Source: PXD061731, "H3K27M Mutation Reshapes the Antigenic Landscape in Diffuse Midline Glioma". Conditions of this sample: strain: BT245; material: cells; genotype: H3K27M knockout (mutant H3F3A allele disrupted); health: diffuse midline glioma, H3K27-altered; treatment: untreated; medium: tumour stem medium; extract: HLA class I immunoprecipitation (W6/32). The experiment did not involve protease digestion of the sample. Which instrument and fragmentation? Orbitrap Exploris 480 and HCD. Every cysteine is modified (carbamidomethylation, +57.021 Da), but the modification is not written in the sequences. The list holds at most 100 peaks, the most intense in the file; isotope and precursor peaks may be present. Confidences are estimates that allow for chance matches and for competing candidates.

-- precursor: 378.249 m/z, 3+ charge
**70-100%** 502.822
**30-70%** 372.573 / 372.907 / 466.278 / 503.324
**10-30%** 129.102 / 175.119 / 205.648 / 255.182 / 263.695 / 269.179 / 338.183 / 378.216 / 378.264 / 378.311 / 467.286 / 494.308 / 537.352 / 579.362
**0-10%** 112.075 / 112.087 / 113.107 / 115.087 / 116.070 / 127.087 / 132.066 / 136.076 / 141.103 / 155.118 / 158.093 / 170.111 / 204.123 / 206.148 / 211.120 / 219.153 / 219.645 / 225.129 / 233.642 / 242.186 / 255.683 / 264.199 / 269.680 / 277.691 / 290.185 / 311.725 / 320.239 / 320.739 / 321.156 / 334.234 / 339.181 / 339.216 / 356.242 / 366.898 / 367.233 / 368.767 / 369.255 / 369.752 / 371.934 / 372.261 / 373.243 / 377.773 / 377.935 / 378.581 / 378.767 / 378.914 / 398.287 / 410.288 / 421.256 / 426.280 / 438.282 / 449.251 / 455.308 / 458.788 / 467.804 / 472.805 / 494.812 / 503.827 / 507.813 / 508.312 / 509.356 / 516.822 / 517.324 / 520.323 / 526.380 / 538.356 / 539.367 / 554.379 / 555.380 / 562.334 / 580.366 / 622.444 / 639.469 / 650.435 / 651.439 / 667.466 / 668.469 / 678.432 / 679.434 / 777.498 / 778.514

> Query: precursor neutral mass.
1131.725 Da. Working: subtract the proton mass 1.00728 from the m/z, then multiply by 3.

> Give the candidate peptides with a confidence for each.
KARVVLKYR (prob. 99%)

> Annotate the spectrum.
502.822	y8++
372.573	p-NH3+++
503.324	y8++ M+1
466.278	y3+
372.907	p-NH3+++ M+1
338.183	y2+
579.362	y4+
175.119	y1+
494.308	y8-NH3++
537.352	b5-NH3+
269.179	b5-NH3++
438.282	b4-NH3+
494.812	y8-NH3++ M+1
219.645	b4-NH3++
554.379	b5+
503.827	y8++ M+2
667.466	b6+
580.366	y4+ M+1
650.435	b6-NH3+
678.432	y5+
373.243	p-NH3+++ M+2
777.498	y6+
225.129	y3-NH3++
398.287	b7++
538.356	b5-NH3+ M+1
290.185	y4++
136.076	imm Y
449.251	y3-NH3+
233.642	y3++
526.380	a5+
339.216	b3-NH3+
321.156	y2-NH3+
639.469	a6+
277.691	b5++
426.280	ARVV internal
170.111	b3-NH3++
269.680	b5-NH3++ M+1
562.334	y4-NH3+
219.153	b4-H2O++
458.788	y7-NH3++
112.087	imm R-NH3
455.308	b4+
668.469	b6+ M+1
356.242	b3+
334.234	b6++
242.186	LK internal
555.380	b5+ M+1
651.439	b6-NH3+ M+1
679.434	y5+ M+1
158.093	y1-NH3+

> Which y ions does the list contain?
y1, y2, y3, y4, y5, y6 and y8.

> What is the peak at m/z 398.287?
The signal at m/z 398.287 is annotated b7++: the first 7 residues (KARVVLK), charge 2+.